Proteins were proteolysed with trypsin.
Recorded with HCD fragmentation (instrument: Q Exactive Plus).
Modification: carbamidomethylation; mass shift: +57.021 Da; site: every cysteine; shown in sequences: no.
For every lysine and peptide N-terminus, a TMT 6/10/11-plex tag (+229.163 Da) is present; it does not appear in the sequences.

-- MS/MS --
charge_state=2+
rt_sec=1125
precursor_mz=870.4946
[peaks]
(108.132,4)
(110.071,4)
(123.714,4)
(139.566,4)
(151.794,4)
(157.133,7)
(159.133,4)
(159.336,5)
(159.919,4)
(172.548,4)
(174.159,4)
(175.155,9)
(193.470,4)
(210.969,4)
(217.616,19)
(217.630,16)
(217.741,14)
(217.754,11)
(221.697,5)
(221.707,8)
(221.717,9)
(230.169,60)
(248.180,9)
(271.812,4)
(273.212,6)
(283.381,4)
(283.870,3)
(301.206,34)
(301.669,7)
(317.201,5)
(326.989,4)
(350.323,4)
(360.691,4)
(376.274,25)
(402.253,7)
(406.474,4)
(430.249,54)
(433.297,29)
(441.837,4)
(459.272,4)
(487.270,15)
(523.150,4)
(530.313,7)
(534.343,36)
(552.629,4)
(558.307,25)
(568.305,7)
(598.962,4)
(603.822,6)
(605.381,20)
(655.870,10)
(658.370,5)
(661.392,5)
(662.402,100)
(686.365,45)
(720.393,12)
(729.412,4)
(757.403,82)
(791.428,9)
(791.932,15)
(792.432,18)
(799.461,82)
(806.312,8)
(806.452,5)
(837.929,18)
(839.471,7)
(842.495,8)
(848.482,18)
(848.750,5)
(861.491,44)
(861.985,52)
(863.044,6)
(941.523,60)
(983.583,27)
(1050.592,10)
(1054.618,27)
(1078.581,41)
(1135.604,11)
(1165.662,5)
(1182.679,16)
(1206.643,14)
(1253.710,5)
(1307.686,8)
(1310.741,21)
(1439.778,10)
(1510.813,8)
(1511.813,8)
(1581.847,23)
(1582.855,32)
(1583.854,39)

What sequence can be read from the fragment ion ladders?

At charge 2+, a precursor m/z of 870.4946 gives a neutral mass of 1738.975 Da.

y ladder (C-terminus first), start = water + proton (19.018):
y1 376.274: +357.256 = K(+229.16)
y2 433.297: +57.023 = G
y3 534.343: +101.046 = T
y4 605.381: +71.038 = A
y5 662.402: +57.021 = G
y6 799.461: +137.059 = H
y8 983.583: +184.122 = a gap (could be A + L/I, in either order)
y9 1054.618: +71.035 = A
y10 1182.679: +128.061 = Q
y11 1253.710: +71.031 = A
y12 1310.741: +57.031 = G
y13 1439.778: +129.037 = E
MH+ exceeds the last y ion by 300.20, corresponding to A with the terminal +229.16

Beginning at a proton (1.007), read the b ions from the N-terminus:
b1 301.206: +300.199 = A with the terminal +229.16
b2 430.249: +129.043 = E
b3 487.270: +57.021 = G
b4 558.307: +71.037 = A
b5 686.365: +128.058 = Q
b6 757.403: +71.038 = A
b8 941.523: +184.120 = a gap (could be A + L/I, in either order)
b9 1078.581: +137.058 = H
b10 1135.604: +57.023 = G
b11 1206.643: +71.039 = A
b12 1307.686: +101.043 = T
From the final b ion to the whole peptide (MH+ minus water): 414.29 = a gap (could be G + K(+229.16), in either order)

Reading, N- to C-terminus: AEGAQA<184.120>HGATGK (unresolved stretches are given as masses).

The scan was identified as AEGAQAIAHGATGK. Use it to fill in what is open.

184.120: IA, 184.121 by calculation
The whole peptide comes to 1738.973 Da, against 1738.975 measured.

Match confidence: very high
Peak assignments:
110.071  imm. H
230.169  tag ion
273.212  a1
301.206  b1
376.274  y1
402.253  a2
430.249  b2
433.297  y2
459.272  a3
487.270  b3
530.313  a4
534.343  y3
558.307  b4
568.305  b10^2
603.822  b11^2
605.381  y4
655.870  y12^2
658.370  a5
662.402  y5
686.365  b5
720.393  y13^2
729.412  a6
757.403  b6
799.461  y6
861.491  parent-18^2
861.985  parent-17^2
941.523  b8
983.583  y8
1050.592  a9
1054.618  y9
1078.581  b9
1135.604  b10
1182.679  y10
1206.643  b11
1253.710  y11
1307.686  b12
1310.741  y12
1439.778  y13